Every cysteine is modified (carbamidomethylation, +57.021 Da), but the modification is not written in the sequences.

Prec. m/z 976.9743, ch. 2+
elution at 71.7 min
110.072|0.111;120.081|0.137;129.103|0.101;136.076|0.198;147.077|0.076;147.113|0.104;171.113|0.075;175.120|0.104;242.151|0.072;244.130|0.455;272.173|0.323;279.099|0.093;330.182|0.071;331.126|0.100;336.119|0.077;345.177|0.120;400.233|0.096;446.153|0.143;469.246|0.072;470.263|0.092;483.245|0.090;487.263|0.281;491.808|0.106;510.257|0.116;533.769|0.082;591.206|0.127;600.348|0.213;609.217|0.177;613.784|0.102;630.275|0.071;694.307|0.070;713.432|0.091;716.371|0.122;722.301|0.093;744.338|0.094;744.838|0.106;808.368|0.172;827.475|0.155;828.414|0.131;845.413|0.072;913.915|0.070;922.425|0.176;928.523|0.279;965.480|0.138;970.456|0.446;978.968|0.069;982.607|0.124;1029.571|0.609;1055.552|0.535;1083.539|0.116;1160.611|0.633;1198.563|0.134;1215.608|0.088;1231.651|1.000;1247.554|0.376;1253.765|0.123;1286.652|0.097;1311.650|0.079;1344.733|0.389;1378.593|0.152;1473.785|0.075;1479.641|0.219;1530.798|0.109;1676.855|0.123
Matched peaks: immonium Y = 136.076, y1 = 175.120, y2 = 272.173, b2 = 279.099, int(GSGQ(+0.98)) = 331.126, b3 = 336.119, y3 = 400.233, y4 = 487.263, b6-H2O = 591.206, y5 = 600.348, b6 = 609.217, a7 = 694.307, y6 = 713.432, b7 = 722.301, y7 = 827.475, y8 = 928.523, y9 = 1029.571, y10 = 1160.611, y11 = 1231.651, y12 = 1344.733, y13 = 1473.785, y14 = 1530.798
Proposed peptides: {"YDGSGQ(+0.98)IAMTTNLLSQPR": "99%"}
Theoretical neutral mass: 1951.9309 Da | Matched intensity: 47% | Bonds covered: 16 of 17 | Organism: Homo sapiens | Precursor neutral mass: 1951.934 Da
Probably mixed in: STDRLPSAHTCFNQLDLPAYESFEK [z=3] - y1 = 147.113, y4 = 510.257, b9 = 965.480, y8 = 970.456, y9 = 1083.539, y10 = 1198.563, y11 = 1311.650

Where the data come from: Source species: Homo sapiens. Sample details: material: kidney tissue; method: LC-MS/MS, Q Exactive HF. Enzyme used for proteolysis: trypsin. The fragmentation method was HCD.